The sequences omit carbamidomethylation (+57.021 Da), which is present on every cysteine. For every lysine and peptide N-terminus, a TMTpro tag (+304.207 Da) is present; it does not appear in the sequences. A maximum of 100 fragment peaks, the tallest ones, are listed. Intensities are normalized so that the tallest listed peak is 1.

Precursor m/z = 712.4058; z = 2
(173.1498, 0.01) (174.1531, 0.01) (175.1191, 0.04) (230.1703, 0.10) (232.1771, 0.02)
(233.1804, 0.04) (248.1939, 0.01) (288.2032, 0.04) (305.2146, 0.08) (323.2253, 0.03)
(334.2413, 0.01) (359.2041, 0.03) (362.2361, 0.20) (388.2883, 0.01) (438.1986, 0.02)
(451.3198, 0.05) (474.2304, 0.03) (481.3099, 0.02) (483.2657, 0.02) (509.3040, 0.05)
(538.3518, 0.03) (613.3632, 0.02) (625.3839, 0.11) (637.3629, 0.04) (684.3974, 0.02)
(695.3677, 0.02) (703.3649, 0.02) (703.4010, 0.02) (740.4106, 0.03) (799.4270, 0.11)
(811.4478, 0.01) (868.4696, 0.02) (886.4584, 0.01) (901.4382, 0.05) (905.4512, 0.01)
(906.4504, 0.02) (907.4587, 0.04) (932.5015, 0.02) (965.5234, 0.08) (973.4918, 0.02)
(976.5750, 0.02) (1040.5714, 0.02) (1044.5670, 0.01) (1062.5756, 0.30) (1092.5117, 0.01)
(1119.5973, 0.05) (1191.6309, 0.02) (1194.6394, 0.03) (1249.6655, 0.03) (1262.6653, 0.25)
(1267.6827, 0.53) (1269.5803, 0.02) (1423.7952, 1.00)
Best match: GPPGADSSK
Est. probability: 99%
Theoretical neutral mass: 1422.7964 Da; Matched intensity: 57%; Backbone bonds with an ion: 8 of 8; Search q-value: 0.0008; From protein: 17S U2 SnRNP complex component HTATSF1 (HTATSF1, A0A9F2KW90)
Ions assigned: 451.32 = y1, 538.35 = y2, 625.38 = y3, 740.41 = y4, 811.45 = y5, 868.47 = y6, 965.52 = y7, 483.27 = y7++, 1062.58 = y8, 362.24 = b1, 613.36 = b4, 684.40 = b5, 799.43 = b6, 886.46 = b7, 973.49 = b8, 1044.57 = y8-H2O, 334.24 = a1, 703.40 = precursor-H2O++, 1423.80 = precursor, 438.20 = internal PPGAD, 305.21 = tag ion

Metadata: The sample analysed here came from Python bivittatus. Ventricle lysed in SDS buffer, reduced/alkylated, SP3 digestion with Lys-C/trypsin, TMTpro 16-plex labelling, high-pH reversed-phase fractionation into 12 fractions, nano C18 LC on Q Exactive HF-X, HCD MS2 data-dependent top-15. The sample: material: heart ventricle tissue; mixed: pooled feeding timepoints (TMT multiplex). Digestion protease: trypsin. Note that the instrument was Q Exactive HF-X. Processing: isotope clusters collapsed and converted to charge 1; other peaks left as measured.